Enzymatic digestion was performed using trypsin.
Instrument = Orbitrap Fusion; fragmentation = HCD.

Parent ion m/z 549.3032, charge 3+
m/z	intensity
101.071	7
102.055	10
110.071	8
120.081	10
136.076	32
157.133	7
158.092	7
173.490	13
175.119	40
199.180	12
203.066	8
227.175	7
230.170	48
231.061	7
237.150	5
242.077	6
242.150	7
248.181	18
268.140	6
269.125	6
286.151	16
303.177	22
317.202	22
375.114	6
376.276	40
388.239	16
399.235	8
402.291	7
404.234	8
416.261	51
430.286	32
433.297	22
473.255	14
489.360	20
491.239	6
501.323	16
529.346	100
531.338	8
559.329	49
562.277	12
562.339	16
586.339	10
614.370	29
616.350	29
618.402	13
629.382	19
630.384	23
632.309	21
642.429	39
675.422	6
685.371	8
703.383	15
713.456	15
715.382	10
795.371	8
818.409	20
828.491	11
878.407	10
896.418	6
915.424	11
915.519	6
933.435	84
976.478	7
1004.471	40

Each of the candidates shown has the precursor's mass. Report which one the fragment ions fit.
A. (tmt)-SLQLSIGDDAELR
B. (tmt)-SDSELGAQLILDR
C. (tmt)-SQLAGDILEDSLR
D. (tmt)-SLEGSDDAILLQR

Candidate D: (tmt)-SLEGSDDAILLQR. Per candidate, the matched b and y ions number 3 for A, 4 for B, 3 for C and 14 for D.

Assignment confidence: 99%
Peak identities:
* 101.07 = Imm-Q
* 102.06 = Imm-E
* 158.09 = y1-NH3
* 175.12 = y1
* 199.18 = internal IL-CO
* 203.07 = internal SD
* 227.18 = internal IL
* 230.17 = cleaved tag
* 231.06 = internal DD
* 242.15 = internal LQ
* 286.15 = y2-NH3
* 303.18 = y2
* 317.20 = b1
* 375.11 = internal GSDD
* 399.24 = y3-NH3
* 402.29 = a2
* 416.26 = y3
* 430.29 = b2
* 529.35 = y4
* 531.34 = a3
* 559.33 = b3
* 616.35 = b4
* 642.43 = y5
* 685.37 = b5-H2O
* 703.38 = b5
* 818.41 = b6
* 828.49 = y7
* 915.42 = b7-H2O
* 933.44 = b7
* 976.48 = a8
* 1004.47 = b8